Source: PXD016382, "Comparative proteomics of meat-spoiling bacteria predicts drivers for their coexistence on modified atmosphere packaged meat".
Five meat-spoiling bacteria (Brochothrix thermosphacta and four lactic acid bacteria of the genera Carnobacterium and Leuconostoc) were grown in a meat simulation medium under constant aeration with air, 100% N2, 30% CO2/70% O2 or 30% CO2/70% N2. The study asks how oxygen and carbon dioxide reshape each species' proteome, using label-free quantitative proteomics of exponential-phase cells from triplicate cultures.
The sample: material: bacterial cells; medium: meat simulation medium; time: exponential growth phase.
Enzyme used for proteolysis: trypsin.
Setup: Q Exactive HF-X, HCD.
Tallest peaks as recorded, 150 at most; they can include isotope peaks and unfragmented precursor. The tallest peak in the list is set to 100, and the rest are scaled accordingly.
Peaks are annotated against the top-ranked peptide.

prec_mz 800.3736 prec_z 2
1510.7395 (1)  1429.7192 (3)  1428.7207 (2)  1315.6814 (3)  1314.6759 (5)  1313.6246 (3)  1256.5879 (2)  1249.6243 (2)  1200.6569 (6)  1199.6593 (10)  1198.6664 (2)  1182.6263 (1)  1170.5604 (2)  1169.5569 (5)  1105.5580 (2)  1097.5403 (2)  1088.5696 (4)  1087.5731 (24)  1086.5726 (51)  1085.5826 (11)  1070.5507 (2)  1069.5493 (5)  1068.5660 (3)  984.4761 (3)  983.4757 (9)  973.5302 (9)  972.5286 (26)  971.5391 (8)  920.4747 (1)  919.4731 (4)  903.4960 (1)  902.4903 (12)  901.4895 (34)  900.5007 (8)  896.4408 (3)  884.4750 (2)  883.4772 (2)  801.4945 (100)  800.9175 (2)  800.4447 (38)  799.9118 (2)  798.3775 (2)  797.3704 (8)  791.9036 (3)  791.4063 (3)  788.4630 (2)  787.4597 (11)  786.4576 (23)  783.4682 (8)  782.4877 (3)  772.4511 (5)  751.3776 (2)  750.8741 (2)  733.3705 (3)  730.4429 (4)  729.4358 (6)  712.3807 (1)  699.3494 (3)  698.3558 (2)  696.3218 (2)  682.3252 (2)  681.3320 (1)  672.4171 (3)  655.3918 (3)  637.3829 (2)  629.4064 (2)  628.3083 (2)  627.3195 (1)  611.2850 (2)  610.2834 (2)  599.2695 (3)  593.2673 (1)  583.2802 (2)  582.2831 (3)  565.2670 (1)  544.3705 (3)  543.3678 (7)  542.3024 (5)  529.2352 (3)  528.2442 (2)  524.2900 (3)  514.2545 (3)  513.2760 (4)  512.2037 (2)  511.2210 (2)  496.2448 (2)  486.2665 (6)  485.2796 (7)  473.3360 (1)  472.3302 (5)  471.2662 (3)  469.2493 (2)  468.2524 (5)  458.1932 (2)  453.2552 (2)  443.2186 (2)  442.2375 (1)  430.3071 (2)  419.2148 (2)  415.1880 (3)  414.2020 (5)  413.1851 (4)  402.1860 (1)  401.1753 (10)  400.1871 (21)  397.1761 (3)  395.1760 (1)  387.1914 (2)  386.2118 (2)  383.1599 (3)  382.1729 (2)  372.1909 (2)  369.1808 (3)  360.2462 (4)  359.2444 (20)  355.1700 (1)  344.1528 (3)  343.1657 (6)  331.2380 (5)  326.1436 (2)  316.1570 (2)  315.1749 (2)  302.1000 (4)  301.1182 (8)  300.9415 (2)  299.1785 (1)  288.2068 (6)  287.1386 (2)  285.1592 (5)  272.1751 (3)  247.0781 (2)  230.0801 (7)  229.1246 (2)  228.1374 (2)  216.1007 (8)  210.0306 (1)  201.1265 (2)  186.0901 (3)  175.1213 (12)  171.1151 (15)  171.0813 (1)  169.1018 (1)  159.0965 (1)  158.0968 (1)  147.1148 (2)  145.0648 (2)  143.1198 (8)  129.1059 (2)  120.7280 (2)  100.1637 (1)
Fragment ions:
145.0648 b2
158.0968 y1-NH3
175.1213 y1
216.1007 b3
272.1751 y2
287.1386 b4
402.1860 y3-NH3
413.1851 b6-H2O
419.2148 y3
582.2831 y4
599.2695 b7-H2O
696.3218 y5
733.3705 y6-CH4SO
797.3704 y6
798.3775 y6 iso1
896.4408 y7
919.4731 y8-CH4SO
920.4747 y8-CH4SO iso1
983.4757 y8
984.4761 y8 iso1
1105.5580 y9-CH4SO
1169.5569 y9
1170.5604 y9 iso1
1256.5879 y10
Candidates:
* SGAAGSWSVTNYM(ox)PR | highly likely, 90%
Modifications: oxidation on M13
Molecular formula: C68H102N20O23S
Theoretical neutral mass: 1598.7147 Da
Precursor mass error: +11.2 ppm
Bonds covered: 13 of 14
Neutral mass: 1598.733 Da
Order taken from the database: S1-G2